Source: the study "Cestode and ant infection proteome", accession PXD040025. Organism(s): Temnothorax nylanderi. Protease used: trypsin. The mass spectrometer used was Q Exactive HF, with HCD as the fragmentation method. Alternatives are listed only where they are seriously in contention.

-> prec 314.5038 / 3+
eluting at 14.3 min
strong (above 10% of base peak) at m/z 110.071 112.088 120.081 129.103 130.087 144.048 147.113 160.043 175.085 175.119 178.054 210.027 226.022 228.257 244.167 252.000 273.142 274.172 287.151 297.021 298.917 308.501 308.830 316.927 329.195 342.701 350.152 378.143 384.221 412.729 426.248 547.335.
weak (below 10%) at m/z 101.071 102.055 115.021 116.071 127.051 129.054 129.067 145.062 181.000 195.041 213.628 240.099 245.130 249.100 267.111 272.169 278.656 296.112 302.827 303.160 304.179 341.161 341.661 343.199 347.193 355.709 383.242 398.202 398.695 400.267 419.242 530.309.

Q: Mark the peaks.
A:
147.11,y1 +K
244.17,y2 +P
400.27,y3 +R
547.34,y4 +F
274.17,y4++
342.70,y5++ +H
398.20,b6++
129.10,y1-H2O
130.09,y1-NH3
383.24,y3-NH3
530.31,y4-NH3
240.10,b2-H2O
378.14,b3-NH3
341.16,b5-NH3++
101.07,a1
308.50,precursor-H2O+++
308.83,precursor-NH3+++
102.06,imm(E)
110.07,imm(H)
112.09,imm(R-NH3)
120.08,imm(F)

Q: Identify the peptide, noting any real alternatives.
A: QEHFRPK
Conf.: very strong, 99%

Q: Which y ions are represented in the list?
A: y1, y2, y3, y4 and y5.